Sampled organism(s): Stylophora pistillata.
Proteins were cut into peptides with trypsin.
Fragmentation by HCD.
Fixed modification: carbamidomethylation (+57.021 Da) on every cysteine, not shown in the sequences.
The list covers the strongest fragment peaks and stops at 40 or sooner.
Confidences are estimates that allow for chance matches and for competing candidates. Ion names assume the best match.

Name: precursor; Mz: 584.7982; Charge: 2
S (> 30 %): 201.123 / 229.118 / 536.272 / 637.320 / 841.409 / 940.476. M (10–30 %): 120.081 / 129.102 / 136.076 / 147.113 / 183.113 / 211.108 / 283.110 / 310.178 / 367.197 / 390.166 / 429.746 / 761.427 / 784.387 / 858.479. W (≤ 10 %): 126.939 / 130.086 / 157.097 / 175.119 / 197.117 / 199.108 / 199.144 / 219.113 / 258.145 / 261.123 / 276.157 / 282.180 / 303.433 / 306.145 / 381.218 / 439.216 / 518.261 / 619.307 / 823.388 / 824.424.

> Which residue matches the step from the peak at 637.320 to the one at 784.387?
Observed difference: 147.067. Matching residue: phenylalanine (F). Residue mass: 147.068.

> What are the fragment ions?
- 201.123: a2
- 841.409: y7
- 536.272: y4
- 940.476: y8
- 229.118: b2
- 637.320: y5
- 784.387: y6
- 120.081: imm F
- 310.178: b3-H2O
- 136.076: imm Y
- 390.166: int(PYE)
- 211.108: b2-H2O
- 367.197: b4-H2O
- 129.102: y1-H2O
- 147.113: y1
- 619.307: y5-H2O
- 258.145: y2-H2O
- 261.123: int(PY)
- 276.157: y2
- 518.261: y4-H2O
- 439.216: y3
- 157.097: int(VG)
- 199.144: int(VV)
- 306.145: int(GFT)
- 130.086: y1-NH3
- 199.108: int(TP)

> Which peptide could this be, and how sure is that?
EVVGFTPYEK (prob. 99%)